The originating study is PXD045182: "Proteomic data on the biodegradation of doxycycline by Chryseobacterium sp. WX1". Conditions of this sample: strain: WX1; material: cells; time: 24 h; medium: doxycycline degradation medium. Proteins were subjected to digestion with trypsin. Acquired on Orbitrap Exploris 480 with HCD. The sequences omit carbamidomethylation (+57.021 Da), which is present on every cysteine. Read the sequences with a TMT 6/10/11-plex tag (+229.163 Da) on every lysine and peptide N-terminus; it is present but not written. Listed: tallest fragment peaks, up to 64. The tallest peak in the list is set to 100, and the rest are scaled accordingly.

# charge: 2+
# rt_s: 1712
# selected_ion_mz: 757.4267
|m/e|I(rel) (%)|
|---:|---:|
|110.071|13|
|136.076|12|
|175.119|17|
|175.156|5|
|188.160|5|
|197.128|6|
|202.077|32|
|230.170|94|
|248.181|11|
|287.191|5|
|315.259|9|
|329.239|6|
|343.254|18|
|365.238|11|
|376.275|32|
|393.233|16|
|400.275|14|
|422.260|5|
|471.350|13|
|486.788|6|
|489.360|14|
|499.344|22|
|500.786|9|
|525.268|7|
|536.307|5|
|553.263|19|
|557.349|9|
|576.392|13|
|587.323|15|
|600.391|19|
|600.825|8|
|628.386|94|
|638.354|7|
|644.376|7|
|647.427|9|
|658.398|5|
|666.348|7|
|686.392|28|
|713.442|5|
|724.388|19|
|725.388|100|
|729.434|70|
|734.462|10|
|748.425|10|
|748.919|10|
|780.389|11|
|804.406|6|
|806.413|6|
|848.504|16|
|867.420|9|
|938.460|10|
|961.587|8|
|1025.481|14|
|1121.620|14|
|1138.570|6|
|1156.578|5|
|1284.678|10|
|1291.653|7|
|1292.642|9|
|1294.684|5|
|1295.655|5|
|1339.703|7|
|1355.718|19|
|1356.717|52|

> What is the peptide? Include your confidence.
YCINSASLK (0.99)

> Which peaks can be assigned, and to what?
| m/z | ion |
|---|---|
| 230.170 | cleaved tag |
| 376.275 | y1 |
| 553.263 | b2 |
| 393.233 | b1 |
| 848.504 | y6 |
| 1025.481 | b7 |
| 1121.620 | y8 |
| 489.360 | y2 |
| 576.392 | y3 |
| 471.350 | y2-H2O |
| 136.076 | immonium Y |
| 780.389 | b4 |
| 365.238 | a1 |
| 748.919 | prec-NH3(2+) |
| 748.425 | prec-H2O(2+) |
| 734.462 | y5 |
| 938.460 | b6 |
| 647.427 | y4 |
| 867.420 | b5 |
| 961.587 | y7 |
| 638.354 | a3 |
| 525.268 | a2 |
| 666.348 | b3 |
| 1138.570 | b8 |

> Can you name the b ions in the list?
b1, b2, b3, b4, b5, b6, b7 and b8.

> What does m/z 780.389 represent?
At m/z 780.389: b4, corresponding to the first 4 residues (YCIN), charge 1+.